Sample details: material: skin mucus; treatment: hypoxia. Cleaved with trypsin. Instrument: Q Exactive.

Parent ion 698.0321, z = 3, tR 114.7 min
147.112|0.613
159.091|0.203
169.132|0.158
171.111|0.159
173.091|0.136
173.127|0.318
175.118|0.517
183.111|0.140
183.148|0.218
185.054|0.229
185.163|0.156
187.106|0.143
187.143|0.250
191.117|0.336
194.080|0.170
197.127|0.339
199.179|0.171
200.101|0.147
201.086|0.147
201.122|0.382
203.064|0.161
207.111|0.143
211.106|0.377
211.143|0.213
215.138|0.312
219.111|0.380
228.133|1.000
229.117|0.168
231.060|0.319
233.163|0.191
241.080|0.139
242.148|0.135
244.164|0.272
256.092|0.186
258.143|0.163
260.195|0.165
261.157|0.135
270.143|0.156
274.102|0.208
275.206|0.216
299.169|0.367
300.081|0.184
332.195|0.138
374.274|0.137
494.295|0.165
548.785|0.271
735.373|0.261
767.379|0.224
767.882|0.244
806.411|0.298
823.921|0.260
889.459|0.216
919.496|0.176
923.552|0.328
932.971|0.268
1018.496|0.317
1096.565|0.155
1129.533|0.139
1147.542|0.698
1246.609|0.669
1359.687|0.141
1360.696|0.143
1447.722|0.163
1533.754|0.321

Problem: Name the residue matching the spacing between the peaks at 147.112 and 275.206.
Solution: The gap equals 128.094 and corresponds to lysine (K), which has a residue mass of 128.095.

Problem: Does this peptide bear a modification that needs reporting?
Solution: No modifications to list.

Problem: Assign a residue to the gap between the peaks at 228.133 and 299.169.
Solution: Between the peaks lies a gap of 71.036, matching alanine (A), for which the residue mass is 71.037.

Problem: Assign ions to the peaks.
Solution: 147.112 (y1+) | 211.106 (b2-NH3+) | 228.133 (b2+) | 275.206 (y2+) | 299.169 (b3+) | 332.195 (internal-AFL) | 374.274 (y3+) | 767.379 (y13++) | 767.882 (y13++ isotope) | 823.921 (y14++) | 889.459 (y7+) | 932.971 (y16++) | 1018.496 (y8+) | 1129.533 (y9-H2O+) | 1147.542 (y9+) | 1246.609 (y10+) | 1359.687 (y11+) | 1360.696 (y11+ isotope) | 1533.754 (y13+)

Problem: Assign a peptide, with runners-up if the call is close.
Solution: VQAFLSSLVEEEQEEVKK
Probability: 99%
Close rivals: -